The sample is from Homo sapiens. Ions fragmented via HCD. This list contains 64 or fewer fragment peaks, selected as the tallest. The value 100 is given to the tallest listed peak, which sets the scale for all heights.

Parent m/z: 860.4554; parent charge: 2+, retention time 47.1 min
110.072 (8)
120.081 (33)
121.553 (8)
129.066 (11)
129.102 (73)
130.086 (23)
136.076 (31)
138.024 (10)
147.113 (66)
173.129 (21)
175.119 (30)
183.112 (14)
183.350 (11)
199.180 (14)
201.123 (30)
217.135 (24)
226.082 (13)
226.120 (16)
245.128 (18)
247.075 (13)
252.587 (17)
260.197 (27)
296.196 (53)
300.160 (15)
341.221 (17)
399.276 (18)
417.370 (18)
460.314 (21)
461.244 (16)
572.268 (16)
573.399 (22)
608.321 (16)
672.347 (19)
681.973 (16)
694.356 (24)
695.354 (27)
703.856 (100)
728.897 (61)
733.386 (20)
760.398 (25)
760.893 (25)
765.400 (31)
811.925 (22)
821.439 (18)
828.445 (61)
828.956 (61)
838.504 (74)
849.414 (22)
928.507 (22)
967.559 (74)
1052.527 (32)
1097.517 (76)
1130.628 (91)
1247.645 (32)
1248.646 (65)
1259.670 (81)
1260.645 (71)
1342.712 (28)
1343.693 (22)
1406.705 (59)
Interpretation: VTIM(ox)EYEGHALSLLK
Probability correct: 99%
Chemical formula: C77H126N18O24S; Share of listed intensity explained: 45%; Backbone bonds with an ion: 9 of 14; Source protein: Ceramide kinase-like protein (CERKL, Q49MI3); Position in protein: 203-217
Peak labels:
  110.072 H immonium
  129.102 y(1)-H2O
  130.086 y(1)-NH3
  136.076 Y immonium
  147.113 y(1)
  173.129 a(2)
  183.112 b(2)-H2O
  201.123 b(2)
  260.197 y(2)
  296.196 b(3)-H2O
  460.314 y(4)
  461.244 b(4)
  573.399 y(5)
  703.856 y(12)(2+)
  760.398 y(13)(2+)
  760.893 y(13)(2+) iso1
  967.559 y(9)
  1130.628 y(10)
  1259.670 y(11)
  1342.712 y(12)-CH4SO
  1406.705 y(12)